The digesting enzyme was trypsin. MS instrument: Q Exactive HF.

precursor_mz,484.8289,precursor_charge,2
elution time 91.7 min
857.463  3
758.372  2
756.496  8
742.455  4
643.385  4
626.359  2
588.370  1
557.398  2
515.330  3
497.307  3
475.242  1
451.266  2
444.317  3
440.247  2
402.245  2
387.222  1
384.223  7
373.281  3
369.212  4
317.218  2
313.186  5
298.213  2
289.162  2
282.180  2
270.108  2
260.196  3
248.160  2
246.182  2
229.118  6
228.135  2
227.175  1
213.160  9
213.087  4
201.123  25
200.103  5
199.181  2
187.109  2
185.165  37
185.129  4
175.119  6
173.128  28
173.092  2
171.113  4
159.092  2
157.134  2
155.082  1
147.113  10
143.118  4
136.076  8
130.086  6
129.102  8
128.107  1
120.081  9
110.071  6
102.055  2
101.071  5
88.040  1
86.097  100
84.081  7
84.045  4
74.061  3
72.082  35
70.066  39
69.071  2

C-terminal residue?
Residue: lysine (K).

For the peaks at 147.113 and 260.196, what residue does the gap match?
Observed 113.083, residue mass 113.084, matched to leucine or isoleucine (L/I).

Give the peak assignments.
86.097 imm(L/I)
185.165 a2
72.082 imm(V)
147.113 y1
213.160 b2
129.102 y1-H2O
756.496 y7
384.223 int AQIA
84.081 imm(K-NH3)
130.086 y1-NH3
200.103 int AQ
313.186 int AQI
101.071 imm(Q)
171.113 int VA
84.045 imm(Q-NH3)
185.129 int IA
143.118 int VA-CO
260.196 y2
373.281 y3
444.317 y4
157.134 int IA-CO
199.181 int IL-CO
298.213 int IAI
557.398 y5
227.175 int IL

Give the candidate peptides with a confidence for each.
IVAQIAILK, probability 99%

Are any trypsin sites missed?
There are none.